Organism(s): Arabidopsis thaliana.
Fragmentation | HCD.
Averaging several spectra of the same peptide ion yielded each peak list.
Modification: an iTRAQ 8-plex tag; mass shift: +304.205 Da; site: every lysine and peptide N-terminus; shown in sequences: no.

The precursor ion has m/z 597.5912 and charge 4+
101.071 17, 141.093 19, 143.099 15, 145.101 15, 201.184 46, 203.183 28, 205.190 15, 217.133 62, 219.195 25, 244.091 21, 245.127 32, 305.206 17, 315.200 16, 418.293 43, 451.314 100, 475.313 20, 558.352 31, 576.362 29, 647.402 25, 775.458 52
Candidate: LGTAQVQDLPFFDTVK (prob. 0.90)
Modified residues: only the fixed ones
Chemical formula: C96[13C]14H175N25[15N]2O31
Bond coverage: 6 of 15
From protein: Glycine dehydrogenase (decarboxylating) 2, mitochondrial (GLDP2, O80988)
Protein positions: 451-466
Residues whose order the peaks leave open: V6-V15
Assigned peaks:
immonium Q 101.071
internal PF-CO 217.133
internal QD 244.091
internal PF 245.127
tag ion 305.206
b1 418.293
y1 451.314
b2 475.313
b3-H2O 558.352
b3 576.362
b4 647.402
b5 775.458